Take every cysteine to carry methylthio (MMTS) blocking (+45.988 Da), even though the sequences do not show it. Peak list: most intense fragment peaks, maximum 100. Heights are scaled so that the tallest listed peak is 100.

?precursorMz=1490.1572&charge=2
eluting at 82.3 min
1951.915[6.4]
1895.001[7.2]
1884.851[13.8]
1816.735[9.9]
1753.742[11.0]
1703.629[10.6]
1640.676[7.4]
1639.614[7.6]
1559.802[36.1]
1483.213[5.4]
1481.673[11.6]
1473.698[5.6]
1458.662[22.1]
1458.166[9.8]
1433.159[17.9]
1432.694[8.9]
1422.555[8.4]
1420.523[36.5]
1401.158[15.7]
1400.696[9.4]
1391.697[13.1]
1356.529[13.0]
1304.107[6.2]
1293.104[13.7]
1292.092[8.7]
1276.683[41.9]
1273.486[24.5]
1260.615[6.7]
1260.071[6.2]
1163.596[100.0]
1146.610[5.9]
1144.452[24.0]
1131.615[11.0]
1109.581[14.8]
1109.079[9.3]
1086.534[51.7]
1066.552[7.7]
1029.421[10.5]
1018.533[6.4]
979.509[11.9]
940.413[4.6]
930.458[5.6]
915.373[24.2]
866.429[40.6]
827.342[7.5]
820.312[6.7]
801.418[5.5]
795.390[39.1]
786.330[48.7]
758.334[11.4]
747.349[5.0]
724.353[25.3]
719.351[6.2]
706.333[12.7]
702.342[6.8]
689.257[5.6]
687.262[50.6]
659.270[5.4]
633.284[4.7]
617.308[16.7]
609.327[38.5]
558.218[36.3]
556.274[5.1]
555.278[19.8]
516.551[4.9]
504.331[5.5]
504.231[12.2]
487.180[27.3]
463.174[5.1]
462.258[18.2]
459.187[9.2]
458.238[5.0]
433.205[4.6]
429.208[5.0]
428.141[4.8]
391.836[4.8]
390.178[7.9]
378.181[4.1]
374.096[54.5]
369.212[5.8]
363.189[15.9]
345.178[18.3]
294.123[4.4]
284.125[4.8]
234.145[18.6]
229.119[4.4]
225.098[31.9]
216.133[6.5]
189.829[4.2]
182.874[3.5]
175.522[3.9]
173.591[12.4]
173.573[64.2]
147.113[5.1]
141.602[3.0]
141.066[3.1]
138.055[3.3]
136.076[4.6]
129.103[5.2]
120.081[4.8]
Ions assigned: 147.113 y_1 +K | 234.145 y_2 +S | 363.189 y_3 +E | 462.258 y_4 +V | 609.327 y_5 +F | 724.353 y_6 +D | 795.390 y_7 +A | 866.429 y_8 +A | 979.509 y_9 +L | 1066.552 y_10 +S | 1163.596 y_11 +P | 1276.683 y_12 +L | 1391.697 y_13 +D | 1559.802 y_15 +PA | 225.098 b_2 +SH | 374.096 b_3 +C | 487.180 b_4 +I | 558.218 b_5 +A | 687.262 b_6 +E | 786.330 b_7 +V | 915.373 b_8 +E | 1029.421 b_9 +N | 1144.452 b_10 +D | 1273.486 b_11 +E | 1420.523 b_12 +M[Oxidation] | 1703.629 b_15 +PAD | 1816.735 b_16 +L | 129.103 y_1-H2O | 216.133 y_2-H2O | 345.178 y_3-H2O | 1356.529 b_12-CH4SO | 459.187 a_4 | 659.270 a_6 | 758.334 a_7 | 1458.166 precursor-CH4SO++ | 229.119 int(EV) | 284.125 int(PAD) | 369.212 int(PSLA) | 555.278 int(PSLAAD) | 120.081 immonium F | 1458.662 precursor-CH4SO++ 13C
Candidates, best first:
1) SHCIAEVENDEM[Oxidation]PADLPSLAADFVESK, probability 99%
Formula: C125H195N31O47S3 | Monoisotopic mass: 2978.2984 Da | Bond coverage: 24 of 26 | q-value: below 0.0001 | From protein: Albumin (ALB, P02768) | Taxon: Homo sapiens | Stretches of unproven order: S1-H2, P13-A14

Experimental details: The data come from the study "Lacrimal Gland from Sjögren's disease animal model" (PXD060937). The sample derives from Mus musculus. Sample conditions: material: lacrimal gland; strain: BALB/c; health: healthy control; time: 38 weeks of age; extract: urea lysate, S-Trap tryptic digest. Enzyme: trypsin. MS2 spectra: HCD, acquired on Orbitrap Fusion ETD.